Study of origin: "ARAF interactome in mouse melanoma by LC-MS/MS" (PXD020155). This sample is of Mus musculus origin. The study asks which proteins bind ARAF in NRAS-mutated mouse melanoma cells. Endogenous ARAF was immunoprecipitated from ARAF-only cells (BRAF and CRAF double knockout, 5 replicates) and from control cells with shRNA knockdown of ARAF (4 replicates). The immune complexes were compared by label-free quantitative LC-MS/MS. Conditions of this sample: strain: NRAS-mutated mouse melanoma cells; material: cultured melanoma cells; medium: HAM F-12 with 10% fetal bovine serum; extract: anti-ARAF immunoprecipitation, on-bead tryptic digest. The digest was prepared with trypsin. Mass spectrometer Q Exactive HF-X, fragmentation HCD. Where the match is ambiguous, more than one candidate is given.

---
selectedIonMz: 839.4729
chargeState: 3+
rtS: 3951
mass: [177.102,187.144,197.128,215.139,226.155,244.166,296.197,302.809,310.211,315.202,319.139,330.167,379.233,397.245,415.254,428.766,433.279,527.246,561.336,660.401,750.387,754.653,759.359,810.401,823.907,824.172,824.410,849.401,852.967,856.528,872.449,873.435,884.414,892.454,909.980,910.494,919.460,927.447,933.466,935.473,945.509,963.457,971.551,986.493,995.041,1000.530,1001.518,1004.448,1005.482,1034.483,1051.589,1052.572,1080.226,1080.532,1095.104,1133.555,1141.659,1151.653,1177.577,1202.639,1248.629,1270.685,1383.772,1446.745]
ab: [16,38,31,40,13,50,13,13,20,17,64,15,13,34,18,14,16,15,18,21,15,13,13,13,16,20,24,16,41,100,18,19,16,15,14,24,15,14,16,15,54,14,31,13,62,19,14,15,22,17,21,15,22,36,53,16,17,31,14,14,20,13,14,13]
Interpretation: ITLSLVANPSHLEAVDPVVQGKTK, probability 0.99
Modifications: none
Theoretical neutral mass: 2515.4010 Da
Error: -1.6 ppm
Explained intensity: 48%
Cleavages seen: 15 of 23
Source protein: 2-oxoglutarate dehydrogenase-like, mitochondrial (Ogdhl, E9Q7L0)
Residues: 372-395
Taxon: Mus musculus
Measured neutral mass: 2515.397 Da
Cleavage: one end was not made by the enzyme
Order not fixed by the main ion series: I1-T2, P9-H11, A14-V15, P17-V18, G21-K24
Peak annotations: [(187.144, "a2+"), (197.128, "b2-H2O+"), (215.139, "b2+"), (296.197, "internal-PVV"), (310.211, "b3-H2O+"), (397.245, "b4-H2O+"), (415.254, "b4+"), (428.766, "y8++"), (433.279, "y4+"), (561.336, "y5+"), (660.401, "y6+"), (852.967, "y16++"), (856.528, "y8+"), (909.980, "y17++"), (945.509, "y18++"), (971.551, "y9+"), (995.041, "y19++"), (1051.589, "y20++"), (1095.104, "y21++"), (1141.659, "y11+"), (1151.653, "y22++"), (1270.685, "y12+"), (1383.772, "y13+")]